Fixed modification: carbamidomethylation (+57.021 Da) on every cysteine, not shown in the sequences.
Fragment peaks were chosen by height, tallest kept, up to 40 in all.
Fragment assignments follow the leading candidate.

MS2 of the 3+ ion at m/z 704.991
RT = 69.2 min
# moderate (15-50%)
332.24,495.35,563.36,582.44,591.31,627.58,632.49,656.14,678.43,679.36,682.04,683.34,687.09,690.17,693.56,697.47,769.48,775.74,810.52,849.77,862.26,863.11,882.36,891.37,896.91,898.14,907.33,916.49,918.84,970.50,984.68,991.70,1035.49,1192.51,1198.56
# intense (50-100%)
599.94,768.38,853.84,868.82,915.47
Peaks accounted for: y3 +GQK = 332.24, y4 +Y = 495.35, y5 +S = 582.44, y6 +D = 697.47, y7 +A = 768.38, y8 +F = 915.47, y10 +NY = 1192.51, y11++ +A = 632.49, y12++ +V = 682.04, y14++ +ST = 775.74, y15++ +F = 849.77, y16++ +D = 907.33, b5 = 563.36, b10 = 1035.49, b11 +Y = 1198.56, b11++ = 599.94, b16++ = 891.37, y7 M+1 = 769.48, y8 M+1 = 916.49
Candidate peptides: {"NSVDFSTVANYFADSYGQK": "99%"}
Modified residues: none
Chemical formula: C94H133N23O33
Intensity explained: 49%
Backbone bonds with an ion: 13 of 18
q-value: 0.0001
Source protein: Uncharacterized protein (Tb05.45E22.350, Q57Z41)
Order not shown by the fragments: N1-V3, S6-T7, G17-K19

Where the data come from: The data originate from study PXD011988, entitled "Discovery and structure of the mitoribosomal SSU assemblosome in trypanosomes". Species: Trypanosoma brucei brucei TREU927. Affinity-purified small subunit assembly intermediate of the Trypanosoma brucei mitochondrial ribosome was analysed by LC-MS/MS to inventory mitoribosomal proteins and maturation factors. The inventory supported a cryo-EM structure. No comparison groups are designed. Sample details: strain: TREU927; material: affinity-purified mitoribosomal small subunit assembly intermediate. The digest was prepared with trypsin. The instrument in this experiment was LTQ Orbitrap Elite. Fragment m/z values are accurate only to about 0.5.